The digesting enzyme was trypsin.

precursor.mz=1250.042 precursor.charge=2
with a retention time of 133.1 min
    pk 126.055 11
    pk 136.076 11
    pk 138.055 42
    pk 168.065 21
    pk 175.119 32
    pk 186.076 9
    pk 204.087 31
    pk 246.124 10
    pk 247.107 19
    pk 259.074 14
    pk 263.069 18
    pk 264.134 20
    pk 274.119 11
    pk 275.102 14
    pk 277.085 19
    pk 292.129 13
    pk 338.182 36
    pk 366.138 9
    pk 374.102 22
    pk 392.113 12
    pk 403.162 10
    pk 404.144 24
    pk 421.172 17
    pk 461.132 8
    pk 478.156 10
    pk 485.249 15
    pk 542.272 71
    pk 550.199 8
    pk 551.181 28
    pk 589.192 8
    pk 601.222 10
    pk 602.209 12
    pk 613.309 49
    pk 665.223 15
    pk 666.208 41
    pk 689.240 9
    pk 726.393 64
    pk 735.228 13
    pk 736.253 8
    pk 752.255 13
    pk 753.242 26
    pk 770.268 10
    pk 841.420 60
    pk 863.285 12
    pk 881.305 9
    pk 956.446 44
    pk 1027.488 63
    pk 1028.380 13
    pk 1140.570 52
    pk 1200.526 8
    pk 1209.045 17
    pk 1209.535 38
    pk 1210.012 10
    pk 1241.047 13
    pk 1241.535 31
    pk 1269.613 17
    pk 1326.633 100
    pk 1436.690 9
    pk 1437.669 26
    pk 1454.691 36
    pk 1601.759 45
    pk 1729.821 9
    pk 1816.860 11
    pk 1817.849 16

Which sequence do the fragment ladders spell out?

The precursor m/z of 1250.042 at charge 2+ translates to a neutral mass of 2498.069 Da.

y ladder, read from the C-terminal end, beginning with water plus a proton (19.018):
y1 175.119: +156.101 = R
y2 338.182: +163.063 = Y
y3 485.249: +147.067 = F
y4 542.272: +57.023 = G
y5 613.309: +71.037 = A
y6 726.393: +113.084 = L/I
y7 841.420: +115.027 = D
y8 956.446: +115.026 = D
y9 1027.488: +71.042 = A
y10 1140.570: +113.082 = L/I
y11 1269.613: +129.043 = E
y12 1326.633: +57.020 = G
y13 1454.691: +128.058 = Q
y14 1601.759: +147.068 = F
y15 1729.821: +128.062 = Q
y16 1816.860: +87.039 = S
From the end of the y ladder to the whole peptide (MH+): 682.22 = a stretch that the mass alone does not identify

The b series goes from the N-terminus, and its starting value is a proton (1.007):
b2 292.129: +291.122 = a gap (could be Q + Y, in either order)
b3 421.172: +129.043 = E
b 770.268: +349.096 = a stretch that the mass alone does not identify

b 421.172 plus y 1816.860 differs from the neutral mass plus two protons by 262.05 = a gap (could be D + M(+15.99), in either order)

The steps fix <gap 291.122>E<gap 262.05>SQFQGELADDLAGFYR, where a mass stands for residues that they leave open. Leu and Ile weigh the same, so both are written L.

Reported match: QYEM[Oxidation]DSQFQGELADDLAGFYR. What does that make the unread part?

QY accounts for the 291.122 gap (calc. 291.122).
M[Oxidation]D accounts for the 262.05 gap (calc. 262.062).
The peptide's calculated mass is 2498.070 Da.

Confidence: very high, 99%
Labelled peaks:
136.076: immonium Y
175.119: y1
259.074: internal EM[Oxidation]-18
263.069: internal M[Oxidation]D
264.134: a2
274.119: b2-18
275.102: b2-17
277.085: internal EM[Oxidation]
292.129: b2
338.182: y2
374.102: internal EM[Oxidation]D-18
392.113: internal EM[Oxidation]D
403.162: b3-18
404.144: b3-17
421.172: b3
478.156: internal M[Oxidation]DSQ
485.249: y3
542.272: y4
550.199: b4-18
551.181: b4-17
613.309: y5
665.223: b5-18
666.208: b5-17
726.393: y6
752.255: b6-18
753.242: b6-17
770.268: b6
841.420: y7
881.305: b7-17
956.446: y8
1027.488: y9
1140.570: y10
1241.047: p-18^2+
1241.535: p-17^2+
1269.613: y11
1326.633: y12
1436.690: y13-18
1437.669: y13-17
1454.691: y13
1601.759: y14
1729.821: y15
1816.860: y16
1817.849: y16 isotope